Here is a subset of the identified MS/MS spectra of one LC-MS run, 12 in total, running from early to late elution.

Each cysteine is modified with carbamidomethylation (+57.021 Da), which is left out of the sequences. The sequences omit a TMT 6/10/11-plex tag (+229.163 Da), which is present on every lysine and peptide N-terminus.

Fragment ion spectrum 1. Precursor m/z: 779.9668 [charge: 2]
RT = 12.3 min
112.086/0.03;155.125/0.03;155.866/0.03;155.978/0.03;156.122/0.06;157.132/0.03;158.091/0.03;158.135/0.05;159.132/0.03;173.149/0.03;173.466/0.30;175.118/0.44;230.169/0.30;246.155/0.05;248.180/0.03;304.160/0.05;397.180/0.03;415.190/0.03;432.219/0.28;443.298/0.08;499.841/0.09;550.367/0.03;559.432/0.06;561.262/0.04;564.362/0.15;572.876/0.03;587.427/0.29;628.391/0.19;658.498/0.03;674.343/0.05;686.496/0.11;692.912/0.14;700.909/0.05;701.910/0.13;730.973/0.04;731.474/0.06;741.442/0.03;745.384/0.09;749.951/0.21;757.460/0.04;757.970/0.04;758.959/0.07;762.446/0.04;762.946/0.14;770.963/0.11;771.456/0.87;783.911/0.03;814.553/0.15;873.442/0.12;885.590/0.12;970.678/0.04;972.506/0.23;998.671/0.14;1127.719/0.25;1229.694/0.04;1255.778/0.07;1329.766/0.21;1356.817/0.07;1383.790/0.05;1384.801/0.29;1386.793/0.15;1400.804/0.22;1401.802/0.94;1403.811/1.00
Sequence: KVQALEQER [99%]
PTMs: only the fixed ones; Source protein: Putative tropomyosin protein (CTHT_0027890, G0S7E8); Taxon: Chaetomium thermophilum
Fragment ions: immonium R-NH3 at 112.09 | y1-NH3 at 158.09 | y1 at 175.12 | intact tag at 230.17 | y2 at 304.16 | y3-NH3 at 415.19 | y3 at 432.22 | b4^2 at 443.30 | b5^2 at 499.84 | a1 at 559.43 | y4 at 561.26 | b6^2 at 564.36 | b1 at 587.43 | b7^2 at 628.39 | a2 at 658.50 | y5 at 674.34 | b2 at 686.50 | b8^2 at 692.91 | y6 at 745.38 | prec-H2O^2 at 770.96 | prec-NH3^2 at 771.46 | b3 at 814.55 | y7 at 873.44 | b4 at 885.59 | a5 at 970.68 | y8 at 972.51 | b5 at 998.67 | b6 at 1127.72 | b7 at 1255.78

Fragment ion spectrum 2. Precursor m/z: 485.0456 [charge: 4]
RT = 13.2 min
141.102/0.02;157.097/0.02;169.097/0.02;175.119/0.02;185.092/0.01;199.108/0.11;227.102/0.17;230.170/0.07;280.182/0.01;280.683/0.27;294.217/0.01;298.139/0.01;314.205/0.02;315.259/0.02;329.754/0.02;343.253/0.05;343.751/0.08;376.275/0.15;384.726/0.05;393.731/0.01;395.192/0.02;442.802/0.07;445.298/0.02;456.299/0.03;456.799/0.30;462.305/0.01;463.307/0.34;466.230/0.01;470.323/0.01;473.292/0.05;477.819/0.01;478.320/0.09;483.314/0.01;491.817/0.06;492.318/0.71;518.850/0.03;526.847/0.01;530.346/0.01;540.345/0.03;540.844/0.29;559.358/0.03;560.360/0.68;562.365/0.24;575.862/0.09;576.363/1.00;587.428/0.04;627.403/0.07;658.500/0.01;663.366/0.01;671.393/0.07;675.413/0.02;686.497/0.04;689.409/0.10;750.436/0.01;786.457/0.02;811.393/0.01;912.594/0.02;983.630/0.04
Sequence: KVPEAPAPEPSK [99%]
PTMs: only the fixed ones; Source protein: dihydrolipoyllysine-residue succinyltransferase (CTHT_0048180, G0SAX9); Taxon: Chaetomium thermophilum
Fragment ions: AP-CO internal at 141.10 | PS-CO internal at 157.10 | AP internal at 169.10 | PS internal at 185.09 | PE-CO internal at 199.11 | PE internal at 227.10 | intact tag at 230.17 | y3^2 at 280.68 | b1^2 at 294.22 | PEA internal at 298.14 | b2^2 at 343.75 | y1 at 376.28 | y5-H2O^2 at 384.73 | y5^2 at 393.73 | PEAP internal at 395.19 | y2-H2O at 445.30 | b4^2 at 456.80 | y2 at 463.31 | PEAPA internal at 466.23 | b5-H2O^2 at 483.31 | b5^2 at 492.32 | b6^2 at 540.84 | y3 at 560.36 | b7^2 at 576.36 | b1 at 587.43 | a2 at 658.50 | y4-H2O at 671.39 | b2 at 686.50 | y4 at 689.41 | y5 at 786.46 | b4 at 912.59 | b5 at 983.63

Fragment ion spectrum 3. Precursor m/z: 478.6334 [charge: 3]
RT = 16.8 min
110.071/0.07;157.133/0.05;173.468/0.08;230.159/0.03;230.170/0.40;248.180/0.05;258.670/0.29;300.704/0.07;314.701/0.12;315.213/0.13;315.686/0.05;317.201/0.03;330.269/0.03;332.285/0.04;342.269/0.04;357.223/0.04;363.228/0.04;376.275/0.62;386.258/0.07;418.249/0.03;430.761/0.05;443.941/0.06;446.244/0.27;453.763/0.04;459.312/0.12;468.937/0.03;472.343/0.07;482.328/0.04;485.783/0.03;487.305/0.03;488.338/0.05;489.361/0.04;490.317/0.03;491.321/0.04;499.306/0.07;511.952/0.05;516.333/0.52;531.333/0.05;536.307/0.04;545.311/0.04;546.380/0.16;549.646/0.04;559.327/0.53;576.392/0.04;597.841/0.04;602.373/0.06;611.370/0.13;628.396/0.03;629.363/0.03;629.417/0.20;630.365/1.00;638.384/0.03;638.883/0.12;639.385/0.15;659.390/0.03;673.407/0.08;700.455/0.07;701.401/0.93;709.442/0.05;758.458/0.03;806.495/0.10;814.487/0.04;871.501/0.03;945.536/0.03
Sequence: RLEPYGIK [99%]
PTMs: only the fixed ones; Source protein: RNA helicase (CTHT_0009470, G0S0B9); Taxon: Chaetomium thermophilum
Fragment ions: intact tag at 230.17 | b3^2 at 314.70 | b4^2 at 363.23 | y1 at 376.28 | b2-NH3 at 482.33 | y2 at 489.36 | y3 at 546.38 | b3-NH3 at 611.37 | b3 at 628.40 | y4 at 709.44 | y5 at 806.50 | b6 at 945.54

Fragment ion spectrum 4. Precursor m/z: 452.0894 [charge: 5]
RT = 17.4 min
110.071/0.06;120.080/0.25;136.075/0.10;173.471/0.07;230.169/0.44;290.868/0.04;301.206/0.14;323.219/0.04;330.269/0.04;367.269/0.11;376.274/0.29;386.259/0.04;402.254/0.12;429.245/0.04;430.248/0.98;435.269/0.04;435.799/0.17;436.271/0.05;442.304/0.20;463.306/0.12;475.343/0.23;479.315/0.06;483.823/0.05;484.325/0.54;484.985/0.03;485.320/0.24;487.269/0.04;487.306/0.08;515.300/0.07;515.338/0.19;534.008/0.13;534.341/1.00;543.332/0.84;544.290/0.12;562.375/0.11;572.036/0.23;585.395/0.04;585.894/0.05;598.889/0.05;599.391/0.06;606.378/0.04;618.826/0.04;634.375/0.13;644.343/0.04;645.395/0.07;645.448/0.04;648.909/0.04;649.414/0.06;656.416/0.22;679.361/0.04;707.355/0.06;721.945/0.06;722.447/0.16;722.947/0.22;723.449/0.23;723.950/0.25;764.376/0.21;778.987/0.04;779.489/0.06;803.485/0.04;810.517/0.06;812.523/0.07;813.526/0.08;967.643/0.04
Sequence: AEIIFEKPHKK [99%]
PTMs: only the fixed ones; Source protein: Mitochondrial protein (CTHT_0016250, G0S276); Taxon: Chaetomium thermophilum
Fragment ions: immonium H at 110.07 | immonium F at 120.08 | intact tag at 230.17 | y3^3 at 290.87 | b1 at 301.21 | y4^3 at 323.22 | y2^2 at 367.27 | y1 at 376.27 | a2 at 402.25 | b2 at 430.25 | y3^2 at 435.80 | y5^3 at 442.30 | y4^2 at 484.33 | y6^3 at 485.32 | EK internal at 487.31 | a3 at 515.34 | y7^3 at 534.34 | b3 at 543.33 | y8^3 at 572.04 | FEK internal at 634.38 | b7^2 at 645.40 | b4 at 656.42 | b5 at 803.49 | y4 at 967.64

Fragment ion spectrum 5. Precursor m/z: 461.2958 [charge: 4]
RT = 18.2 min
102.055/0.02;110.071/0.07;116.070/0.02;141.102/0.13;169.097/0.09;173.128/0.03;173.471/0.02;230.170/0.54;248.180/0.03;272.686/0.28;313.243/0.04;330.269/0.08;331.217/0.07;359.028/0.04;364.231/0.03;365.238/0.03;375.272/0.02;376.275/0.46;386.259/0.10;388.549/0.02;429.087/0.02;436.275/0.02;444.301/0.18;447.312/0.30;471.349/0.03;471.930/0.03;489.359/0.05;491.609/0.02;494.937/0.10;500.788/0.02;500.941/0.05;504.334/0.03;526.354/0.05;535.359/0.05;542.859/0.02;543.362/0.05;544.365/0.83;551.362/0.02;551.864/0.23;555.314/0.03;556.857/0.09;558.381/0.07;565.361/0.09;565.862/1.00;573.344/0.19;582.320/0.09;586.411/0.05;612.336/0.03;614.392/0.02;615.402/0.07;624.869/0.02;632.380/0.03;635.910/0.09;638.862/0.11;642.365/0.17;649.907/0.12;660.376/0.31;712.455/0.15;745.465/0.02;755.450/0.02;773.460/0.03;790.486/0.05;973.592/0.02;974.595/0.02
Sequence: TLESLKPAPAK [99%]
PTMs: only the fixed ones; Source protein: Meiotic expression up-regulated protein 6 PH domain-containing protein (CTHT_0073550, G0SHV9); Taxon: Chaetomium thermophilum
Fragment ions: immonium E at 102.06 | PA-CO internal at 141.10 | PA internal at 169.10 | intact tag at 230.17 | y3^2 at 272.69 | b1 at 331.22 | y1 at 376.28 | b2 at 444.30 | y2 at 447.31 | LK internal at 471.35 | y3-H2O at 526.35 | y6^2 at 535.36 | y3 at 544.37 | b6-H2O^2 at 556.86 | SLK internal at 558.38 | b6^2 at 565.86 | b3 at 573.34 | b7^2 at 614.39 | y4 at 615.40 | a4 at 632.38 | b4-H2O at 642.37 | b8^2 at 649.91 | b4 at 660.38 | y5 at 712.46 | a5 at 745.47 | b5-H2O at 755.45 | b5 at 773.46

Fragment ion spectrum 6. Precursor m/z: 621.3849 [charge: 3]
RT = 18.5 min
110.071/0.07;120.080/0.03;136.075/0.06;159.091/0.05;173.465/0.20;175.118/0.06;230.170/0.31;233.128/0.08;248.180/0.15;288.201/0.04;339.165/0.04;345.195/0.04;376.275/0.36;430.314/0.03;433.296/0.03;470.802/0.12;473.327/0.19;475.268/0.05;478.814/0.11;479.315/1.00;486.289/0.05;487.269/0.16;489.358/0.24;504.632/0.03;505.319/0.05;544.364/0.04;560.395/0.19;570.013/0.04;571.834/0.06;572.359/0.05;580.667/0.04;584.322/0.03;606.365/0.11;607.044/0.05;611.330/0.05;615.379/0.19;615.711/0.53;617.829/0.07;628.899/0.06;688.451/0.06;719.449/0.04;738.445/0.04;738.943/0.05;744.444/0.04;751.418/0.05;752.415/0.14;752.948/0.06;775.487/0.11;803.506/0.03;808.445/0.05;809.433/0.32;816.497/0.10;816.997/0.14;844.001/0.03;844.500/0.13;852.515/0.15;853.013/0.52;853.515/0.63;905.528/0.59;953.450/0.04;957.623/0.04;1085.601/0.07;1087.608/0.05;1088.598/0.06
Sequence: RKVDWLTEK [99%]
PTMs: only the fixed ones
Fragment ions: immonium W at 159.09 | intact tag at 230.17 | y1 at 376.28 | b4-NH3^2 at 470.80 | b4^2 at 479.32 | y2 at 505.32 | b5^2 at 572.36 | y3 at 606.37 | prec-H2O^3 at 615.38 | prec-NH3^3 at 615.71 | b6^2 at 628.90 | y4 at 719.45 | y8^2 at 738.94 | y5 at 905.53 | b4 at 957.62

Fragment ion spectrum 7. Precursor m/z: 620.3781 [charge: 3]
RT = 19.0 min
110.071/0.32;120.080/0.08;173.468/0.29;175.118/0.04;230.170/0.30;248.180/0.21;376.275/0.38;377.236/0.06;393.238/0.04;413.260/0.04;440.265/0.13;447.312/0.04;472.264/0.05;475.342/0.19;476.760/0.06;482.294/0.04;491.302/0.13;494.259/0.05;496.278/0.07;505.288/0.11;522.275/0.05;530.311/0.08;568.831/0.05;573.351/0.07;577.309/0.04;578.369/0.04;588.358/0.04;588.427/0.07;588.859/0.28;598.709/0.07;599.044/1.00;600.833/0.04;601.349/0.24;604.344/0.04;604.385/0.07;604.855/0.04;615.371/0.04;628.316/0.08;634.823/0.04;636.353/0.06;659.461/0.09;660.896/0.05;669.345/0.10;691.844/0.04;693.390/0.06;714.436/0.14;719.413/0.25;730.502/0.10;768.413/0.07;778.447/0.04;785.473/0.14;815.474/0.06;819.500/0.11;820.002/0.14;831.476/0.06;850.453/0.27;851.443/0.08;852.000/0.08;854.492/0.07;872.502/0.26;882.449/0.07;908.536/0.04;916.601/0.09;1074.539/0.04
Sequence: VVRPM[+15.9949]DSVAAIVK [90%]
PTMs: oxidation on M5; Source protein: Uncharacterized protein (CTHT_0014990, G0S1V7); Taxon: Chaetomium thermophilum
Fragment ions: intact tag at 230.17 | y1 at 376.28 | b6^2 at 472.26 | y2 at 475.34 | y3 at 588.43 | prec-CH4SO^3 at 599.04 | b9^2 at 600.83 | b10^2 at 636.35 | y4 at 659.46 | y5 at 730.50 | y7 at 916.60

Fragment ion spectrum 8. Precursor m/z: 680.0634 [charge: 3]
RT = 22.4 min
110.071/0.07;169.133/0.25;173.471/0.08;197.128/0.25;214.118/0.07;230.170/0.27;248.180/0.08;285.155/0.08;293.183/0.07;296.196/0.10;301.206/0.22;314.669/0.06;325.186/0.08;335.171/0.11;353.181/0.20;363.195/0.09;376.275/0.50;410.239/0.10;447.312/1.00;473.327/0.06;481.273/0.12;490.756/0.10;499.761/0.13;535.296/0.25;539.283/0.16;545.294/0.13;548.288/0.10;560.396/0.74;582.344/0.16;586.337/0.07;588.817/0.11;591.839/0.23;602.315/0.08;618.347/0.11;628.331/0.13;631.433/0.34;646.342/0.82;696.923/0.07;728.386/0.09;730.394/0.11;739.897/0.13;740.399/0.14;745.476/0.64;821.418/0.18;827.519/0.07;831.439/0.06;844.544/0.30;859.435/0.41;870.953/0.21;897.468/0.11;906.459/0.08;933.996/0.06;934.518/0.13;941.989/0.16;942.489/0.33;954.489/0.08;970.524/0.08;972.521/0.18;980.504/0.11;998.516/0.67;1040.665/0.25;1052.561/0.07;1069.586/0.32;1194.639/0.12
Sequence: APM[+15.9949]TPPGTPVVNALAK [99%]
PTMs: oxidation on M3; Source protein: inositol-3-phosphate synthase (CTHT_0052500, G0SDP4); Taxon: Chaetomium thermophilum
Fragment ions: PV-CO internal at 169.13 | PV internal at 197.13 | VN internal at 214.12 | intact tag at 230.17 | VNA internal at 285.16 | PVV internal at 296.20 | b1 at 301.21 | TPPG internal at 353.18 | y1 at 376.28 | PVVN internal at 410.24 | y2 at 447.31 | PVVNA internal at 481.27 | b3 at 545.29 | y3 at 560.40 | b4-CH4SO at 582.34 | a4 at 618.35 | b4-H2O at 628.33 | y4 at 631.43 | b4 at 646.34 | y12^2 at 696.92 | y5 at 745.48 | y6-NH3 at 827.52 | y6 at 844.54 | b7 at 897.47 | b8-CH4SO at 934.52 | a8 at 970.52 | b8-H2O at 980.50 | b8 at 998.52 | y8 at 1040.67 | b10 at 1194.64

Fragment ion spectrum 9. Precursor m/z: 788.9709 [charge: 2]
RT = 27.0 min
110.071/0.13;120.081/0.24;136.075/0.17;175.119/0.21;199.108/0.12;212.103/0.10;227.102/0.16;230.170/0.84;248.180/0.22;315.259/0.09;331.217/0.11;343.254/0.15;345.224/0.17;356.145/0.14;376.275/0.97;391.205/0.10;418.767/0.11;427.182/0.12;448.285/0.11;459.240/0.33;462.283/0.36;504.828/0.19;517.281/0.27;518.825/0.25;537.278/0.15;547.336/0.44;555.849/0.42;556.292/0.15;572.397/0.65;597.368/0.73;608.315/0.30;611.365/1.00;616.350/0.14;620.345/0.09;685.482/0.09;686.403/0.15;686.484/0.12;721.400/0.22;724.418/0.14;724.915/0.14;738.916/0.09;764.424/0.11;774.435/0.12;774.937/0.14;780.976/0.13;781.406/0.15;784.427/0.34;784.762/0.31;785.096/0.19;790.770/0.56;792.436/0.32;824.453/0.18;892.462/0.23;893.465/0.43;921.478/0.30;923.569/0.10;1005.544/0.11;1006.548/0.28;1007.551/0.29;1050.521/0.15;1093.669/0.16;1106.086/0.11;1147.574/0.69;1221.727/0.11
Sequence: TGEVFEIPVK [99%]
PTMs: only the fixed ones; Source protein: Aconitate hydratase, mitochondrial (CTHT_0062780, G0SE79); Taxon: Chaetomium thermophilum
Fragment ions: immonium F at 120.08 | intact tag at 230.17 | b1 at 331.22 | y1 at 376.28 | b3 at 517.28 | y3 at 572.40 | b4 at 616.35 | y4 at 685.48 | b6 at 892.46 | b7 at 1005.54

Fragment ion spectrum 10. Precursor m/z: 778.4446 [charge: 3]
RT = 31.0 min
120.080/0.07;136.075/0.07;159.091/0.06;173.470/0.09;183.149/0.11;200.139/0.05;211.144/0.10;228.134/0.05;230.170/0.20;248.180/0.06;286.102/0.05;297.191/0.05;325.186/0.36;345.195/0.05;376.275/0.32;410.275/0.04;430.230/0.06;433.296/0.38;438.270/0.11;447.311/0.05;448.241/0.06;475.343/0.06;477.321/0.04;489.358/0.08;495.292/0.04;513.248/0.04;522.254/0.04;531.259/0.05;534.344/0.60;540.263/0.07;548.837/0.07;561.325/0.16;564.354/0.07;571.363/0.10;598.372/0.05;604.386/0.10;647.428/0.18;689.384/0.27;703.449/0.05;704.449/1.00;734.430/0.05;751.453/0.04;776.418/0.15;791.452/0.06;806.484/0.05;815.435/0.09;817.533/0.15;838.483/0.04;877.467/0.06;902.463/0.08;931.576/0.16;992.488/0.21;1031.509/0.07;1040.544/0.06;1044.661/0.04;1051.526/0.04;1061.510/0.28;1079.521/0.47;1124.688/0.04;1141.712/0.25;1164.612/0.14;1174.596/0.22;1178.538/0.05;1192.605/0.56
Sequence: SMLQSTDSLPLNIGITGK [99%]
PTMs: only the fixed ones; Source protein: Urease (CTHT_0060560, G0SF25); Taxon: Chaetomium thermophilum
Fragment ions: LP-CO internal at 183.15 | LN-CO internal at 200.14 | LP internal at 211.14 | LN internal at 228.13 | intact tag at 230.17 | PLN internal at 325.19 | y1 at 376.28 | b2-H2O at 430.23 | y2 at 433.30 | LPLN internal at 438.27 | b2 at 448.24 | PLNIG internal at 495.29 | y3 at 534.34 | b3 at 561.33 | y9^2 at 571.36 | y4 at 647.43 | b4 at 689.38 | y5 at 704.45 | b5 at 776.42 | y6 at 817.53 | b6 at 877.47 | y7 at 931.58 | b7 at 992.49 | y8 at 1044.66 | a8 at 1051.53 | b8-H2O at 1061.51 | b8 at 1079.52 | y9-NH3 at 1124.69 | y9 at 1141.71 | a9 at 1164.61 | b9-H2O at 1174.60 | b9 at 1192.61

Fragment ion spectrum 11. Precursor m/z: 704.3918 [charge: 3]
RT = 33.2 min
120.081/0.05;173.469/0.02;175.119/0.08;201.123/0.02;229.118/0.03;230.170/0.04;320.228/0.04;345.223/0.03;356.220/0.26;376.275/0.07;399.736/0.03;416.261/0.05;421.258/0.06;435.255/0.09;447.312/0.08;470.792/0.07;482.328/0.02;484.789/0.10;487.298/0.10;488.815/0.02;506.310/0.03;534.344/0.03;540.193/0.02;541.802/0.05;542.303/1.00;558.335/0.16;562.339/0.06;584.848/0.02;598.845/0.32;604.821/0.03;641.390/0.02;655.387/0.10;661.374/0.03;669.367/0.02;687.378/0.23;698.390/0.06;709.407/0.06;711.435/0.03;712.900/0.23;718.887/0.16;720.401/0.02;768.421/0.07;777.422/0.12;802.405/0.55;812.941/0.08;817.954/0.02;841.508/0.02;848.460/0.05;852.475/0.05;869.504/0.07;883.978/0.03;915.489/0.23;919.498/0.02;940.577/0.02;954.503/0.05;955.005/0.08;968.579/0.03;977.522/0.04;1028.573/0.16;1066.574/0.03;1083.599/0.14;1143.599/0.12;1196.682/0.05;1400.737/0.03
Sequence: RLPDSAVDLIDEAAAAVR [99%]
PTMs: only the fixed ones; Source protein: Putative heat shock protein (CTHT_0022720, G0S4G4); Taxon: Chaetomium thermophilum
Fragment ions: y1 at 175.12 | DL-CO internal at 201.12 | DL internal at 229.12 | intact tag at 230.17 | y3 at 345.22 | b4^2 at 356.22 | b5^2 at 399.74 | y4 at 416.26 | b6^2 at 435.26 | b2-NH3 at 482.33 | b7^2 at 484.79 | y5 at 487.30 | b8^2 at 542.30 | y6 at 558.34 | b9^2 at 598.85 | b10^2 at 655.39 | y7-H2O at 669.37 | y7 at 687.38 | prec-H2O^3 at 698.39 | b4 at 711.44 | b11^2 at 712.90 | b12-H2O^2 at 768.42 | b12^2 at 777.42 | y8 at 802.41 | b13^2 at 812.94 | a6 at 841.51 | b14^2 at 848.46 | b6-NH3 at 852.48 | b6 at 869.50 | b15^2 at 883.98 | y9 at 915.49 | b16^2 at 919.50 | a7 at 940.58 | b7 at 968.58 | y10 at 1028.57 | b8-NH3 at 1066.57 | b8 at 1083.60 | y11 at 1143.60 | b9 at 1196.68 | y14 at 1400.74

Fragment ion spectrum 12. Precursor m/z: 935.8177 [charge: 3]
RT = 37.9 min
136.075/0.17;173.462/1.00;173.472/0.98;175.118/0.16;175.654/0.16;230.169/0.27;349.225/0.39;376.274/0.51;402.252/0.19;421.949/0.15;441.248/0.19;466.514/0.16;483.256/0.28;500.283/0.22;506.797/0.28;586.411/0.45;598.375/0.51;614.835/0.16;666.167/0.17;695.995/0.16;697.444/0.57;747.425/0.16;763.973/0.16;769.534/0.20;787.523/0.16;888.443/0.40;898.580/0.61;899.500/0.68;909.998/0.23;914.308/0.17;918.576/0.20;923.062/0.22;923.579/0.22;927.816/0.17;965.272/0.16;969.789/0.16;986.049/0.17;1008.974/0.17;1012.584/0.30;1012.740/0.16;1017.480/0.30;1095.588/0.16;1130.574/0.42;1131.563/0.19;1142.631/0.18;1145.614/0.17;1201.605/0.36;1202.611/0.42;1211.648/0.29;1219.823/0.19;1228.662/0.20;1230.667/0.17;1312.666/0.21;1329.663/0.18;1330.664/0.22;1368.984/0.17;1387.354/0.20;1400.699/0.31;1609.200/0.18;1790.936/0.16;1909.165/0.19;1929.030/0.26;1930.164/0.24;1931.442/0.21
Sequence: TAPVVSDIESLAQALESVSDM[+15.9949]LER [90%]
PTMs: oxidation on M21; Source protein: Eukaryotic translation initiation factor 3 subunit F (CTHT_0051990, G0SDJ3); Taxon: Chaetomium thermophilum
Fragment ions: y1 at 175.12 | intact tag at 230.17 | b2 at 402.25 | y4-CH4SO at 500.28 | b4 at 598.38 | b5 at 697.44 | y8-CH4SO at 888.44 | b7 at 899.50 | b8 at 1012.58 | y9-CH4SO at 1017.48 | y11-CH4SO at 1201.61 | y11-CH4SO iso1 at 1202.61 | b10 at 1228.66 | y12-CH4SO at 1329.66 | y12-CH4SO iso1 at 1330.66 | y13-CH4SO at 1400.70

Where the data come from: Source species: Thermochaetoides thermophila. Sample details: strain: CGMCC 3.17990; material: mycelium; medium: CCM medium; time: 3 days growth; temperature: 30, 50 and 55 °C mixed in one TMT set; fraction: 2. Proteins were proteolysed with trypsin. The fragmentation method was HCD, and the measurements were made on Q Exactive Plus.